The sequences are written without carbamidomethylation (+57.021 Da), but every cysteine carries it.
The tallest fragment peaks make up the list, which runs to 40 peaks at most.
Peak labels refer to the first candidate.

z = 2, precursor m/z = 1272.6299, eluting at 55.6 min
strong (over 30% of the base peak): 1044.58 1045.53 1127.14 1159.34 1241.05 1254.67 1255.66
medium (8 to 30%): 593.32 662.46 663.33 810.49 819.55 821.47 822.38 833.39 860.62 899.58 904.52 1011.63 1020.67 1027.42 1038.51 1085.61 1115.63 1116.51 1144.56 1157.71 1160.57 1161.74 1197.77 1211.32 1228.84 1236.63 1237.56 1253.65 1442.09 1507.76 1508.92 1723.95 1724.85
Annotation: b6 at 593.32 | b8 at 821.47 | b8 M+1 at 822.38 | y7 at 833.39 | b9-H2O or y8 at 904.52 | y10-H2O at 1085.61 | y22²⁺ at 1159.34 | y11 at 1160.57 | y11 M+1 at 1161.74 | y14 at 1507.76 | y14 M+1 at 1508.92
Ranking:
1. VKPGNPLDTDTM(+15.99)VGAQASNDQLEK (90%)
Modified residues: oxidation on M12
Calculated monoisotopic mass: 2543.2173 Da
Bonds covered: 6 of 23
Measured neutral mass: 2543.245 Da

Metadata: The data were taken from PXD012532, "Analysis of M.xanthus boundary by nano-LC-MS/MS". Sample species: Myxococcus xanthus DK 1622. Experimental condition: strain: DK1622; material: colony cells from interaction zone; medium: CTT agar (1.5%); pairing: wild type with wild type (non-boundary); genotype: wild type. The proteins underwent trypsin digestion. Measured on LTQ Orbitrap Velos (CID). Expect fragment mass errors of up to 0.5 m/z.